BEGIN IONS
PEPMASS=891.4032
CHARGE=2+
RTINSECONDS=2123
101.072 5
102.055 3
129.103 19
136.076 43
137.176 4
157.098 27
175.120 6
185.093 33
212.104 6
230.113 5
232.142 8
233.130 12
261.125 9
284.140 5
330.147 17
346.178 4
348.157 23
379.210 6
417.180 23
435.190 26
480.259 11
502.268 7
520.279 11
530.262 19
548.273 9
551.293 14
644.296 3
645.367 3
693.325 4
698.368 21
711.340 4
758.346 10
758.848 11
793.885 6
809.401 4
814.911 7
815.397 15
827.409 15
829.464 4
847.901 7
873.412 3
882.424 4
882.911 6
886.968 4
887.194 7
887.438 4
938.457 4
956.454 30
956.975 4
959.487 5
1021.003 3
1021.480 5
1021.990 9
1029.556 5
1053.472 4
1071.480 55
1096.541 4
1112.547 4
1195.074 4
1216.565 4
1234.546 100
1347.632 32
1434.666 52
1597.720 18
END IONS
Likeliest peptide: SPYSLYDEEFATFGR
Chance of being right: 90%
Modifications: none
Molecular formula: C82H112N18O27
Matched intensity: 77%
Bond coverage: 14 of 14
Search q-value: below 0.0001
From protein: Argininosuccinate synthase (argG, A0A8S0VW08)
Position in protein: 354-368
Taxon: Acididesulfobacillus acetoxydans
Observed mass: 1780.792 Da
Fragment annotation: 175.12 y1, 232.14 y2, 379.21 y3, 480.26 y4, 551.29 y5, 698.37 y6, 827.41 y7, 956.45 y8, 1071.48 y9, 1234.55 y10, 1347.63 y11, 1434.67 y12, 1597.72 y13, 847.90 y14++, 185.09 b2, 348.16 b3, 435.19 b4, 548.27 b5, 711.34 b6, 809.40 y7-H2O, 1053.47 y9-H2O, 330.15 b3-H2O, 417.18 b4-H2O, 530.26 b5-H2O, 693.33 b6-H2O, 157.10 a2, 520.28 a5, 233.13 int. PY-CO, 261.13 int. PY, 102.06 Imm-E, 136.08 Imm-Y

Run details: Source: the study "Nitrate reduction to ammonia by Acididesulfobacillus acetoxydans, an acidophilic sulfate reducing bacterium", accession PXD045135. The sample is from Acididesulfobacillus acetoxydans. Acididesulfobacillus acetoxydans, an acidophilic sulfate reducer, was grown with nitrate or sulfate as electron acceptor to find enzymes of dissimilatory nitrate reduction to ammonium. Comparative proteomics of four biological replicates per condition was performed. The sample: strain: DSM 29876; material: cells; medium: anoxic basal medium with glycerol and yeast extract; time: mid-exponential phase; treatment: nitrate as electron acceptor (20 mM nitrate). Digestion enzyme: trypsin. Peptides were fragmented with HCD and the spectra were recorded on Orbitrap Exploris 480.